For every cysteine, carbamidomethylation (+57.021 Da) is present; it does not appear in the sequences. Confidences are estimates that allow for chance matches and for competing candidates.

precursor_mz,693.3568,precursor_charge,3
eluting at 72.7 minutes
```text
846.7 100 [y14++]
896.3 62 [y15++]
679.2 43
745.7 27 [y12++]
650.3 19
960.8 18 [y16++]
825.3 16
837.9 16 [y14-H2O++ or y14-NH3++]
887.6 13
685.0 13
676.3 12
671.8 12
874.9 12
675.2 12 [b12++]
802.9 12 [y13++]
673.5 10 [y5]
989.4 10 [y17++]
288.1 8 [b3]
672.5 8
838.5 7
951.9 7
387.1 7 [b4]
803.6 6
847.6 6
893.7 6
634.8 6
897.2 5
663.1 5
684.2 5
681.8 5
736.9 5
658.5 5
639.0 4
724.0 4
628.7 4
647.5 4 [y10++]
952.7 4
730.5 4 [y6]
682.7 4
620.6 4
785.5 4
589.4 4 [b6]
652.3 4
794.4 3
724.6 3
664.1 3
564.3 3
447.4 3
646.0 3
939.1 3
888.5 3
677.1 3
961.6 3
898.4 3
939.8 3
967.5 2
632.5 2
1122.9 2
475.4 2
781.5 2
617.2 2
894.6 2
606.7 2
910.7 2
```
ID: TGEVSDPVK[Carbamyl]TQYGYHIIK (probable, 85%) / something unlisted (unlikely, 15%)
Elemental formula: C93H144N24O30 | Calculated monoisotopic mass: 2077.0480 Da | Precursor mass error: +0.3 ppm | Intensity explained: 49% | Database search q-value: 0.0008 | Protein: Foldase protein PrsA (prsA, P24327) | Taxon: Bacillus subtilis | Order not fixed by the main ion series: P7-V8, K9-Y12, Y14-K18

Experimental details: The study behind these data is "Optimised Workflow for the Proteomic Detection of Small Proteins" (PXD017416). Taxonomy: Bacillus subtilis subsp. subtilis str. 168. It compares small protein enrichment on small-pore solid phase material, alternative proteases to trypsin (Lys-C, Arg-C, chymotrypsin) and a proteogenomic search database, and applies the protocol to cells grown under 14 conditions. Recorded for this sample: strain: 168 trp+; material: cells; extract: Lys-C digest; method: LTQ Orbitrap Elite, CID. The protease here was trypsin. The peptide ions were fragmented by CID. The fragment scans are low resolution (about ±0.5 m/z).